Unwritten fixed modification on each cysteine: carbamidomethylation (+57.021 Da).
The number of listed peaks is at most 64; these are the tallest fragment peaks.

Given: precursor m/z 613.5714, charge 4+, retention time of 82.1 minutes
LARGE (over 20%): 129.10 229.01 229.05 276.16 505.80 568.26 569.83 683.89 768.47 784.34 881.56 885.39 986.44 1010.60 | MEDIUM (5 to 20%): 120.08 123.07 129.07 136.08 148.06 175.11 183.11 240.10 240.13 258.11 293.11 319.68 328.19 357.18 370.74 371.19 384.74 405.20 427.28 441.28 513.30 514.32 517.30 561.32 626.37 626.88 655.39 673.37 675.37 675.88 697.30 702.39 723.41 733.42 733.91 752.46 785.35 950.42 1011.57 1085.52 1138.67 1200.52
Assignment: KRIQEIIEQLDVTTSEYEKE (prob. 99%)
Modifications: none | Calculated mass: 2450.2540 Da | Bonds covered: 15 of 19 | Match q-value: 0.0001 | Protein match: 60 kDa heat shock protein, mitochondrial (HSPD1, P10809) | Precursor neutral mass: 2450.256 Da | Order not shown by the fragments: K1-E5
Annotation: 136.08 -> imm. Y, 148.06 -> y1+, 258.11 -> internal QE, 276.16 -> y2+, 293.11 -> internal EY, 319.68 -> b5-NH3++, 328.19 -> b5++, 357.18 -> internal QLD, 371.19 -> internal IQE, 384.74 -> b6++, 405.20 -> y3+, 441.28 -> b7++, 505.80 -> b8++, 561.32 -> b9-NH3++, 568.26 -> y4+, 569.83 -> b9++, 626.37 -> b10++, 655.39 -> b5+, 675.37 -> b11-NH3++, 683.89 -> b11++, 697.30 -> y5+, 733.42 -> b12++, 768.47 -> b6+, 784.34 -> y6+, 881.56 -> b7+, 885.39 -> y7+, 986.44 -> y8+, 1010.60 -> b8+, 1085.52 -> y9+, 1138.67 -> b9+, 1200.52 -> y10+

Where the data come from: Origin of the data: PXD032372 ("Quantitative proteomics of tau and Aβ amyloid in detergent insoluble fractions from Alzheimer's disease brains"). Sample species: Homo sapiens. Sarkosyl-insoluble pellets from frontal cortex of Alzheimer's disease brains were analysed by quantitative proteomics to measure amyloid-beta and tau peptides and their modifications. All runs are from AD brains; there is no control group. Recorded for this sample: material: frontal cortex; clinical group: Alzheimer's disease. Digestion was done with Lys-N. Precursors were fragmented using HCD; instrument: Orbitrap Eclipse.